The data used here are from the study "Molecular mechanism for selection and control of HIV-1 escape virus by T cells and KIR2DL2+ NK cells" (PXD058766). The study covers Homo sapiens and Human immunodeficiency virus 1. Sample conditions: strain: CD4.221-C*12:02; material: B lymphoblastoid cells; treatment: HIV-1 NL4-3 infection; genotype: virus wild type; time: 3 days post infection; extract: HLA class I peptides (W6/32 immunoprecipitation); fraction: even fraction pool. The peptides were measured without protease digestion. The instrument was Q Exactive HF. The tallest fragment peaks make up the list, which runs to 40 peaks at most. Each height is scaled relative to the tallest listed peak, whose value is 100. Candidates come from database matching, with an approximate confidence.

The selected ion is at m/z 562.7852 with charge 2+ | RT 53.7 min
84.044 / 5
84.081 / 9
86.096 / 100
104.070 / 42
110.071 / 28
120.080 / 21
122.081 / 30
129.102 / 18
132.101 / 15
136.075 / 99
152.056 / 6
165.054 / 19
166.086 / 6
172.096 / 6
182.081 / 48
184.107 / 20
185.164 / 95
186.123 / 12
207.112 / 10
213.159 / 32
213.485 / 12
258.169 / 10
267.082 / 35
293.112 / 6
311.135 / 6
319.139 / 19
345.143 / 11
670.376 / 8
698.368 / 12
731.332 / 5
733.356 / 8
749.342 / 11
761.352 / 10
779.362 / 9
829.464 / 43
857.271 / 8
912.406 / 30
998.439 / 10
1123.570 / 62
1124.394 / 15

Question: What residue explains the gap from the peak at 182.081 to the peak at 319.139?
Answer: Subtraction gives 137.058, which matches the residue mass of histidine (H) (137.059).

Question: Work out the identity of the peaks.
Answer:
182.081 → y1 +Y
319.139 → y2 +H
749.342 → y6
912.406 → y7 +Y
213.159 → b2 +VI
731.332 → y6-H2O
185.164 → a2
84.044 → immonium E-H2O
86.096 → immonium L/I
110.071 → immonium H
136.075 → immonium Y

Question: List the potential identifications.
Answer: VIYSTEIHY
Estimated confidence: 99%

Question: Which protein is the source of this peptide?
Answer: Placenta-specific protein 1 (PLAC1, Q9HBJ0, Homo sapiens), residues 92 to 100.

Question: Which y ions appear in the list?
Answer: y1, y2, y6 and y7.